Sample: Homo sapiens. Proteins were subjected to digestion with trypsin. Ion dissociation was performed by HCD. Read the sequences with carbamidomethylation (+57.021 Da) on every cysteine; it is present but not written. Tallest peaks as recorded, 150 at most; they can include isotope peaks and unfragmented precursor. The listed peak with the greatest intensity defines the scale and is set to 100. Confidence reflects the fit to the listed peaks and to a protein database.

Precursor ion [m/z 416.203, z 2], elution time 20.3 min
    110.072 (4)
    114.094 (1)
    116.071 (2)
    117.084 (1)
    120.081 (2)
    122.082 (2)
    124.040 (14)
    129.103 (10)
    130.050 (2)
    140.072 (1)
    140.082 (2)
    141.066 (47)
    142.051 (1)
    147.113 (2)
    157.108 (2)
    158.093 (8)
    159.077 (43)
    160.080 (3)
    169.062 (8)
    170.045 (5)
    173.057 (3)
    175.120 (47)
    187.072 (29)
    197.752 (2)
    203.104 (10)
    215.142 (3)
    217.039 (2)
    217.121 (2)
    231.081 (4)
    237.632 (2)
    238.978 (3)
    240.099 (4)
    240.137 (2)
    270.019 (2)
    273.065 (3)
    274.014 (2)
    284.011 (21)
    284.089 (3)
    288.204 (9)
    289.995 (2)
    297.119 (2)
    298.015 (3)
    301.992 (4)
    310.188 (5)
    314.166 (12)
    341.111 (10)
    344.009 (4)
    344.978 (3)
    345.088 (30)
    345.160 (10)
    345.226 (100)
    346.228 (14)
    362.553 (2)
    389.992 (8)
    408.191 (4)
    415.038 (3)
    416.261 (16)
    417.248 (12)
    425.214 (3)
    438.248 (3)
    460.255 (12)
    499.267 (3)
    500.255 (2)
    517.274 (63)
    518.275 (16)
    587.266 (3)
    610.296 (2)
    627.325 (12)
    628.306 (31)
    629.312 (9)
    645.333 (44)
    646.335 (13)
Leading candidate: GEQGDGLR
Confidence: 0.99
Other candidates: none close
Mods: none
Molecular formula: C32H54N12O14
Intensity explained: 63%
Backbone bonds with an ion: 6 of 7
Precursor neutral mass: 830.391 Da
Order not shown by the fragments: G1-E2
Assignments: 175.12: y(1) +R; 288.20: y(2) +L; 345.23: y(3) +G; 460.26: y(4) +D; 517.27: y(5) +G; 645.33: y(6) +Q; 187.07: b(2) +GE; 157.11: y(1)-H2O; 158.09: y(1)-NH3; 499.27: y(5)-H2O; 627.33: y(6)-H2O; 628.31: y(6)-NH3; 314.17: y(6)-H2O^2+; 169.06: b(2)-H2O; 297.12: b(3)-H2O; 159.08: a(2); 173.06: internal GD; 160.08: a(2) isotope; 346.23: y(3) isotope; 518.28: y(5) isotope; 629.31: y(6)-NH3 isotope; 646.34: y(6) isotope